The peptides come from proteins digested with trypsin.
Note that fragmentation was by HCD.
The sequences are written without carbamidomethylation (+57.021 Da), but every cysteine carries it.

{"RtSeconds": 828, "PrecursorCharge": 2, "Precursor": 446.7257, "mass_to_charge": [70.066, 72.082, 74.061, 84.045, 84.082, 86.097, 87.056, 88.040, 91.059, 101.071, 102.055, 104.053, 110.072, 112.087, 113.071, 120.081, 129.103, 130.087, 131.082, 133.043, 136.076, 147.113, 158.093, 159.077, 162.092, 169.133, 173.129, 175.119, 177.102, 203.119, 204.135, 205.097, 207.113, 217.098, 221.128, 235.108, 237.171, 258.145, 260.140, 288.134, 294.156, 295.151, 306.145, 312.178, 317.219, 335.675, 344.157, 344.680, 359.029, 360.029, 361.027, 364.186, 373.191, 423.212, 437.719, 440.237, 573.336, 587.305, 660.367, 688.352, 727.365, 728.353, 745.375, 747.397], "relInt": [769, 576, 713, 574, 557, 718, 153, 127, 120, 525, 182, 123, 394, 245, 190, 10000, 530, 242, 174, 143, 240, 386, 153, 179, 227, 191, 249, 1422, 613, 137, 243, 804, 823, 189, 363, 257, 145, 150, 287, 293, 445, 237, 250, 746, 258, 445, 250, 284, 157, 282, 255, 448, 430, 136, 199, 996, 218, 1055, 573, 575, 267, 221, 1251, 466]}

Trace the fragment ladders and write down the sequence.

A neutral mass of 891.437 Da follows from the precursor at m/z 446.7257 with charge 2+.

Take water plus a proton (19.018) as the start and read the y series from the C-terminus:
y1 175.119: +156.101 = R
y2 312.178: +137.059 = H
y3 440.237: +128.059 = Q
y4 587.305: +147.068 = F
y5 688.352: +101.047 = T
y6 745.375: +57.023 = G
MH+ minus the last y ion: 147.07 = F

b series, N-terminal residue first, counted from a proton (1.007):
b2 205.097: +204.090 = a gap (could be F + G, in either order)
b3 306.145: +101.048 = T

Answer: the peptide is FGTFQHR, with calculated mass 891.435 Da.

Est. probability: 99%
Annotated peaks:
ion	m/z
imm. F	120.08
y1	175.12
y6	745.38
y4	587.31
y3	440.24
b2	205.10
y2	312.18
imm. T	74.06
a2	177.10
y5	688.35
imm. Q-NH3	84.05
imm. Q	101.07
y6-H2O++	364.19
y4++	294.16
y5-H2O++	335.68
y6++	373.19
imm. H	110.07
b3-H2O	288.13
y5++	344.68
y6-H2O	727.37
b3	306.15
imm. R-NH3	112.09
y2-NH3	295.15
y6-NH3	728.35
precursor-H2O++	437.72
int(GT)	159.08
int(GT-CO)	131.08
y1-NH3	158.09
y3-NH3	423.21